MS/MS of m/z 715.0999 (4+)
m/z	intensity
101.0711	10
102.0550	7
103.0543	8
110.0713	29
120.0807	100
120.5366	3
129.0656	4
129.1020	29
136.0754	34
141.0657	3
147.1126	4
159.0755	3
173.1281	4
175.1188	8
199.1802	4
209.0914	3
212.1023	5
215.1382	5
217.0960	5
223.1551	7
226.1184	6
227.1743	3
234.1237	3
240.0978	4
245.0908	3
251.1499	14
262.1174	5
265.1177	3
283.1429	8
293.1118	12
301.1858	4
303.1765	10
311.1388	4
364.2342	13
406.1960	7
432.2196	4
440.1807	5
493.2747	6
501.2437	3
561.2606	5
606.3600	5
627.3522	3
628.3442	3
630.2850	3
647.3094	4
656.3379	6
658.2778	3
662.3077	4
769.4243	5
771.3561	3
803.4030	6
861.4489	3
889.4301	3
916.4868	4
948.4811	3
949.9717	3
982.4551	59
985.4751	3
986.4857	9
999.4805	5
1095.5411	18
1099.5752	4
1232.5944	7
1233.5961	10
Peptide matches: {"FNKEQQNAFYEILHLPNLN(-17.03)EEQR": "favoured, 65%", "FNKEQQNAFYEILHLPN(-17.03)LNEEQR": "outside chance, 5%", "none of these": "outside chance, 30%"}
Observed mass: 2856.370 Da
Explained peaks (top candidate):
101.0711	10	Imm-Q
102.0550	7	Imm-E
103.0543	8	?
110.0713	29	Imm-H
120.0807	100	Imm-F
120.5366	3	?
129.0656	4	?
129.1020	29	?
136.0754	34	Imm-Y
141.0657	3	?
147.1126	4	?
159.0755	3	?
173.1281	4	?
175.1188	8	y1
199.1802	4	internal IL-CO
209.0914	3	?
212.1023	5	internal PN
215.1382	5	?
217.0960	5	?
223.1551	7	internal LH-CO
226.1184	6	?
227.1743	3	internal IL
234.1237	3	a2
240.0978	4	?
245.0908	3	b2-NH3
251.1499	14	internal LH
262.1174	5	b2
265.1177	3	internal YE-CO
283.1429	8	internal FY-CO
293.1118	12	internal YE
301.1858	4	?
303.1765	10	y2
311.1388	4	internal FY
364.2342	13	internal ILH
406.1960	7	internal YEI
432.2196	4	y3
440.1807	5	internal FYE
493.2747	6	internal EILH
501.2437	3	b4-H2O
561.2606	5	y4
606.3600	5	?
627.3522	3	?
628.3442	3	?
630.2850	3	b5-NH3
647.3094	4	b5
656.3379	6	?
658.2778	3	y5
662.3077	4	?
769.4243	5	?
771.3561	3	y6
803.4030	6	?
861.4489	3	?
889.4301	3	?
916.4868	4	?
948.4811	3	?
949.9717	3	?
982.4551	59	y8
985.4751	3	?
986.4857	9	?
999.4805	5	?
1095.5411	18	y9
1099.5752	4	?
1232.5944	7	y10
1233.5961	10	y10 M+1

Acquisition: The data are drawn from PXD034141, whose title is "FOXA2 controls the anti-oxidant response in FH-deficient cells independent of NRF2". Taxonomy: Mus musculus. Recorded for this sample: strain: Fh1fl/fl cell line; material: cells; genotype: wild type (Fh1 floxed); time: 48 hours culture; extract: RIME immunoprecipitation, on-bead tryptic digest. The peptides result from digestion with trypsin. Measured on Q Exactive HF (HCD).